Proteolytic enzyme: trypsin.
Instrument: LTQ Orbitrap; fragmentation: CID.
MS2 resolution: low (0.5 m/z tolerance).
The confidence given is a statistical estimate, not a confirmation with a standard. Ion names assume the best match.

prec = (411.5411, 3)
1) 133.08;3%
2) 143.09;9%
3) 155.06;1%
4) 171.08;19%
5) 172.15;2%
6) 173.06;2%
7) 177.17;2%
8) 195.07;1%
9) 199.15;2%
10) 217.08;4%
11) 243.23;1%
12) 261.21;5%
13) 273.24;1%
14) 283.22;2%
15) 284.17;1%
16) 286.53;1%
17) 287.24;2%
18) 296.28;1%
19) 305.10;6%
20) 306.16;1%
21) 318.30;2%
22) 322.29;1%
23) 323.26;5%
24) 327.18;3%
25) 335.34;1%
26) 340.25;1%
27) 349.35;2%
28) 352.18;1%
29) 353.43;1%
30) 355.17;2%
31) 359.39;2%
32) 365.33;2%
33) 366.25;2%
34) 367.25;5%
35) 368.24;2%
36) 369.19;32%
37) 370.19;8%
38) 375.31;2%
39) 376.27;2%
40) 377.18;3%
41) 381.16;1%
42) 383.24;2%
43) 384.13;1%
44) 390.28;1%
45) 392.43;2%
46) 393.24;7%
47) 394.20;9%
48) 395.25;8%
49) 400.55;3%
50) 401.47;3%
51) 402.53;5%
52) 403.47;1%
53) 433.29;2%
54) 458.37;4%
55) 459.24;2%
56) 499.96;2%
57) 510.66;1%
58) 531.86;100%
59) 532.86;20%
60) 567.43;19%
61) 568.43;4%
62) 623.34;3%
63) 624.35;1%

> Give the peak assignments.
143.09	a2
171.08	b2
305.10	y2-NH3
433.29	b4
458.37	y7(2+)
531.86	y8(2+)
567.43	y9(2+)

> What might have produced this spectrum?
VAFDVEIHM[Oxidation]R, 0.98

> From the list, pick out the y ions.
y7, y8 and y9.